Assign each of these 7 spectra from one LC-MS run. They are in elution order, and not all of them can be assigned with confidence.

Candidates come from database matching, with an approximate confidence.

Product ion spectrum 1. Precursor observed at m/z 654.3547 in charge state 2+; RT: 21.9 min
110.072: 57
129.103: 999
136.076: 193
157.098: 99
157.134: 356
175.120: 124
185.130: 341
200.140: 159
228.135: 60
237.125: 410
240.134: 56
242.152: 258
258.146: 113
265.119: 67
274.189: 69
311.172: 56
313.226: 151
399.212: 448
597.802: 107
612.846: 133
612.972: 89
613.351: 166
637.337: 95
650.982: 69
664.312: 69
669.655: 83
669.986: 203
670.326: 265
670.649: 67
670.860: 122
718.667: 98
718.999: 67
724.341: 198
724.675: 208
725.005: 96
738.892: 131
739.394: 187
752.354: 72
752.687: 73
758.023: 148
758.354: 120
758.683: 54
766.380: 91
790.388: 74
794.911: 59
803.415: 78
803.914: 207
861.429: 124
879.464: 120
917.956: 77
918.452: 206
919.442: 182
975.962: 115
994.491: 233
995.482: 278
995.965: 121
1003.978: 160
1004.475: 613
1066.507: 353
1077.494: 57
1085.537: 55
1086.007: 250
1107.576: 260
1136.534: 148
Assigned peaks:
- 1107.576: y9
- 994.491: y8
- 136.076: immonium Y
- 200.140: b2
- 313.226: b3
- 175.120: y1
- 879.464: y7
- 637.337: y5
- 766.380: y6
- 274.189: y2
Rank 1: AKLDLEYAEVR as its M+1 isotope
Confidence: very likely, 90%

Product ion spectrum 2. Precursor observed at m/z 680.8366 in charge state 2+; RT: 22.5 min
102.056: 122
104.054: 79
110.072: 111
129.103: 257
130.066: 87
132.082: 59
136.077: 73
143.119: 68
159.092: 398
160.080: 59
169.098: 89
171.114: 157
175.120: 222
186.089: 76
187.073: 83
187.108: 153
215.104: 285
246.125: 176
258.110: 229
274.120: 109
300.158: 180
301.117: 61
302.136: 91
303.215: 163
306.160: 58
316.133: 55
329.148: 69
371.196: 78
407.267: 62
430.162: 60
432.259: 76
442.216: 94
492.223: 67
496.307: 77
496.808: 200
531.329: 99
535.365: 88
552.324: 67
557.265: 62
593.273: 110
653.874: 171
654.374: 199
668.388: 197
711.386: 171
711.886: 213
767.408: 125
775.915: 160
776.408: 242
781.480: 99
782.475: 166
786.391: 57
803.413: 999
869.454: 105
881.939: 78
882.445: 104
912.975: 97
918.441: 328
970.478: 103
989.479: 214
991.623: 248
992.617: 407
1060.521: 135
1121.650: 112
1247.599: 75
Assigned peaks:
- 803.413: y7
- 918.441: y8
- 258.110: GEA internal
- 175.120: y1
- 989.479: y9
- 300.158: b3
- 171.114: b2
- 1060.521: y10
- 767.408: b8
- 102.056: immonium E
- 593.273: y5
- 104.054: immonium M
- 371.196: b4
- 329.148: GEAA internal
- 143.119: a2
- 492.223: y4
- 557.265: b6
- 306.160: y2
- 786.391: y7-NH3
Rank 1: LGEAADPITGEMR as its M+1 isotope
Confidence: near certain, 99%

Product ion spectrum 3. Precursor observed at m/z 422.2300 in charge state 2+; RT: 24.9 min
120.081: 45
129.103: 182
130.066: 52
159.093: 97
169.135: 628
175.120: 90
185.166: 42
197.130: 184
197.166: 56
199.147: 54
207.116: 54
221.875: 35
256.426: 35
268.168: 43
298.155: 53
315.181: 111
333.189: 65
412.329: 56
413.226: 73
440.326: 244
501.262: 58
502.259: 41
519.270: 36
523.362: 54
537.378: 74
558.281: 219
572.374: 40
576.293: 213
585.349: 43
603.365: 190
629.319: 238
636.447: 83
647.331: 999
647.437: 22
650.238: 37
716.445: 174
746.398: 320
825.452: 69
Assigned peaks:
- 647.331: y6
- 169.135: a2
- 746.398: y7
- 629.319: y6-H2O
- 558.281: y5-H2O
- 576.293: y5
- 197.130: b2
- 315.181: y3-H2O
- 159.093: immonium W
- 175.120: y1
- 413.226: precursor-H2O 2+
- 333.189: y3
- 501.262: y4-H2O
- 268.168: b3
- 519.270: y4
Rank 1: PVAGWGTR
Confidence: near certain, 99%

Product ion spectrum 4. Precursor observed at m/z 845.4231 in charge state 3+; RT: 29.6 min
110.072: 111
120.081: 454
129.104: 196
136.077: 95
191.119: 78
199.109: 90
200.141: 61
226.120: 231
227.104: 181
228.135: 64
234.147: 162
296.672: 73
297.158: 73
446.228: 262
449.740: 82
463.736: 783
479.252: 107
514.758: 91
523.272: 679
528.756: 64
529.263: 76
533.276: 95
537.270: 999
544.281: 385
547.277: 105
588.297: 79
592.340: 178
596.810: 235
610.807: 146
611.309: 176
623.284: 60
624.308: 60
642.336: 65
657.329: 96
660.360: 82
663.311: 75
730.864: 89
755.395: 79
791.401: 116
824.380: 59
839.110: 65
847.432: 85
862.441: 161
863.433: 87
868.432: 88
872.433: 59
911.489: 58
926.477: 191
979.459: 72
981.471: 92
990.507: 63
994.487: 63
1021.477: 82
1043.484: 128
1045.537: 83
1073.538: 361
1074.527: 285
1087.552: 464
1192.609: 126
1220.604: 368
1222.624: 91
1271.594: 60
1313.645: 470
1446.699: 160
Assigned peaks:
- 537.270: b9 2+
- 463.736: b8 2+
- 1313.645: y12
- 1087.552: y10
- 120.081: immonium F
- 544.281: y10 2+
- 1220.604: b10
- 1073.538: b9
- 446.228: y4
- 226.120: PQ internal
- 129.104: y1-H2O
- 926.477: b8
- 227.104: PE internal
- 592.340: b5
- 611.309: b10 2+ isotope
- 234.147: y2
- 862.441: y8
- 1446.699: b12
- 610.807: b10 2+
- 1192.609: a10
- 791.401: y7
- 110.072: immonium H
- 479.252: b4
- 547.277: y5
- 657.329: y12 2+
- 136.077: immonium Y
- 199.109: TP internal
- 730.864: y13 2+
- 1045.537: a9
- 660.360: y6
- 755.395: b6
- 529.263: y5-H2O
- 296.672: b5 2+
- 297.158: PQA internal
- 642.336: PQAMLT internal
- 528.756: b9-NH3 2+
- 990.507: y9
Rank 1: RANHLYGNFFPEPQAMLTPDSK as its M+1 isotope
Confidence: near certain, 99%

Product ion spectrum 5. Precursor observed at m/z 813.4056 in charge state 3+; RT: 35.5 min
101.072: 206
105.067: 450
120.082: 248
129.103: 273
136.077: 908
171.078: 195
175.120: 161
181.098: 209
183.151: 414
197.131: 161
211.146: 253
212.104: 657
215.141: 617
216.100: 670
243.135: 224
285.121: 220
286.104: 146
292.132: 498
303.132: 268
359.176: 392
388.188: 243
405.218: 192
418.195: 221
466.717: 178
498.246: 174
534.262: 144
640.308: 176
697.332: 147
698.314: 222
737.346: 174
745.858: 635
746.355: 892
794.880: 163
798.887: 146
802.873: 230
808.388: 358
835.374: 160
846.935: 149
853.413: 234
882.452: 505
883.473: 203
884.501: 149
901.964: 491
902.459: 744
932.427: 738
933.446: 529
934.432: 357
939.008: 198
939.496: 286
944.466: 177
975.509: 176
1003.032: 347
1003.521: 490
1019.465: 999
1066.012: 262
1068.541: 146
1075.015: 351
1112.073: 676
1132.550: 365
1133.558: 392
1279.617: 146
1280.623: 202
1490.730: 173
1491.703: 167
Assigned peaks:
- 746.355: b8
- 1112.073: y22 2+
- 216.100: b2
- 882.452: y17 2+
- 1003.032: y20 2+
- 129.103: y1-H2O
- 303.132: b3
- 120.082: immonium F
- 285.121: b3-H2O
- 101.072: immonium Q
- 939.008: y18 2+
- 405.218: SAFV internal
- 944.466: y8
- 846.935: y16 2+
- 1068.541: y21 2+
- 286.104: b3-NH3
Rank 1: SQSMGAIAAAQGPLNPESAFVLEK with a sodium ion in place of a proton (+21.982 Da) (unlocalised)
Confidence: long shot, 35%
Close rivals: anything else (likely, 65%)

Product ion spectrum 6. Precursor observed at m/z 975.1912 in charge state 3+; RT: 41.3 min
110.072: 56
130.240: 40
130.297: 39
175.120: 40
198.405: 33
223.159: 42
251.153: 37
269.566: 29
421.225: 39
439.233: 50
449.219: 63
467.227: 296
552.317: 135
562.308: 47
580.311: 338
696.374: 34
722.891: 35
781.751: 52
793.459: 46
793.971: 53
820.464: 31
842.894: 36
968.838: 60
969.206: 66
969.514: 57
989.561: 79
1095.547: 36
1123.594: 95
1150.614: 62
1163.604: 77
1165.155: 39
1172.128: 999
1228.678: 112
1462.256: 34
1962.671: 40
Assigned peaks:
- 1172.128: y21 2+
- 580.311: b5
- 467.227: b4
- 552.317: a5
- 1228.678: y22 2+
- 1123.594: y20 2+
- 1163.604: y21-NH3 2+
- 449.219: b4-H2O
- 110.072: immonium H
- 439.233: a4
- 793.459: y14 2+
- 175.120: y1
- 251.153: LH internal
Rank 1: ESLHLPGPDYLDTIFTATDRPVPVIR as its M+1 isotope
Confidence: toss-up, 60%
Close rivals: anything else (toss-up, 40%)

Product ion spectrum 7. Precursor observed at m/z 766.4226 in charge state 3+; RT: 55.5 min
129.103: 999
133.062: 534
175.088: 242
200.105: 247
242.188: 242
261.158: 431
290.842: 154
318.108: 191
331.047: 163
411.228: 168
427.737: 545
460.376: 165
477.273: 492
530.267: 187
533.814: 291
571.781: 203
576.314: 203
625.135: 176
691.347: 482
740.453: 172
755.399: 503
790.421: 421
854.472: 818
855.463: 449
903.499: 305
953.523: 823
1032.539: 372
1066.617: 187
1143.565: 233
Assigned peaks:
- 854.472: b8
- 427.737: b8 2+
- 133.062: y1
- 477.273: b9 2+
- 691.347: y5
- 261.158: y2
- 790.421: y6
- 1032.539: y8
- 903.499: y7
- 533.814: b10 2+
- 200.105: AQ internal
- 242.188: LK internal
- 1143.565: y9-NH3
- 576.314: y4
- 318.108: DW[Oxidation] internal
- 530.267: IVDW[Oxidation] internal
- 1066.617: b10
- 411.228: PVDV internal
Rank 1: VVKDTPVDVIAQEIVDW[Oxidation]LKN
Confidence: likely, 70%
Close rivals: anything else (long shot, 30%)

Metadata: Conditions of this sample: material: cells; genotype: wild type; treatment: electron donor: ethanol; dose: 20 mM; medium: sulfate basal medium with cobalt and vitamin B12; time: mid-exponential phase. Digested with trypsin. Spectra were acquired by HCD fragmentation; the instrument was Orbitrap Exploris 480.